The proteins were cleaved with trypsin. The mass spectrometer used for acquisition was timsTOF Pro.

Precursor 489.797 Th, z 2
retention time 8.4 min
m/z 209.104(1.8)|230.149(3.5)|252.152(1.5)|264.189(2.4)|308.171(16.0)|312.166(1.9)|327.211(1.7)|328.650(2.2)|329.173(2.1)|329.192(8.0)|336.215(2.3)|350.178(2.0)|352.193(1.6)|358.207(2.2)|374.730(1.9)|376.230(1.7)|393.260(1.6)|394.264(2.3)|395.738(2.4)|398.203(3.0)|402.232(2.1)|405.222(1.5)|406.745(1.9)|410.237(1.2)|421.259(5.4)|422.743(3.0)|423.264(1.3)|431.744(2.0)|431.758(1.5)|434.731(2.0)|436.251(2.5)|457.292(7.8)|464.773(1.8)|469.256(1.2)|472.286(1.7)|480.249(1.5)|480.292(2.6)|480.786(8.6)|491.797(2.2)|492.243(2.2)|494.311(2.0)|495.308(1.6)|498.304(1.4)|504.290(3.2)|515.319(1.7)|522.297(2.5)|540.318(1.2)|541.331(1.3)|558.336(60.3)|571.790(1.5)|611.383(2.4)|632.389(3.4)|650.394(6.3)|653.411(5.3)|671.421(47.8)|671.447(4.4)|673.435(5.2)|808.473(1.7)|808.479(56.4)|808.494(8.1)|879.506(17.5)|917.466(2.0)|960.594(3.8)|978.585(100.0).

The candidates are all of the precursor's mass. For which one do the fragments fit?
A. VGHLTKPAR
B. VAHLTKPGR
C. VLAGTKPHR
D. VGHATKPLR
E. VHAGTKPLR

Selected: B, VAHLTKPGR.

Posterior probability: 99%
Peak annotations: internal AH (209.104), internal TK (230.149), b3 (308.171), y3-NH3 (312.166), y6-H2O 2+ (327.211), y3 (329.192), y6 2+ (336.215), a4 (393.260), y7-H2O 2+ (395.738), b4 (421.259), y8-NH3 2+ (431.744), y4 (457.292), internal HLTK (480.292), p-H2O 2+ (480.786), a5 (494.311), b5-H2O (504.290), b5 (522.297), y5-H2O (540.318), y5 (558.336), b6-H2O (632.389), b6 (650.394), y6-H2O (653.411), y6 (671.421), y7 (808.479), y8 (879.506), p (978.585)